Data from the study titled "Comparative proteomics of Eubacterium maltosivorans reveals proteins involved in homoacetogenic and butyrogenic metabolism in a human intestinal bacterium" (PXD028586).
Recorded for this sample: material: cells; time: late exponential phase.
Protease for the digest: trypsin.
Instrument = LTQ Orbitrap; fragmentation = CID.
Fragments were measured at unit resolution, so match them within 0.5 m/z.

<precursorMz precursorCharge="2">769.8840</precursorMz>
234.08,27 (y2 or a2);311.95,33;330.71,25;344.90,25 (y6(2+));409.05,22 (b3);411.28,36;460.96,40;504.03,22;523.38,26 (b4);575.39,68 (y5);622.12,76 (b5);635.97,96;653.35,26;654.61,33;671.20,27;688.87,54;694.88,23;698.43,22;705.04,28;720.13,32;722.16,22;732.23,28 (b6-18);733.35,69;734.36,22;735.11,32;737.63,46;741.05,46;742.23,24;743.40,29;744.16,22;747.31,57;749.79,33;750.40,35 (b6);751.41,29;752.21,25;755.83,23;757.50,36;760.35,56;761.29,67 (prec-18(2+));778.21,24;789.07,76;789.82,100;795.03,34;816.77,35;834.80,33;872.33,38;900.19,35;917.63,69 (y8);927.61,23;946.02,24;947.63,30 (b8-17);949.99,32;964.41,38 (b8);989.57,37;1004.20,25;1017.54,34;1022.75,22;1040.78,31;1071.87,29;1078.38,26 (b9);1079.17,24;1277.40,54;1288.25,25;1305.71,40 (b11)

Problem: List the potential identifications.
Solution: M[+15.9949]NFNVQTLNNISK
Conf.: 99%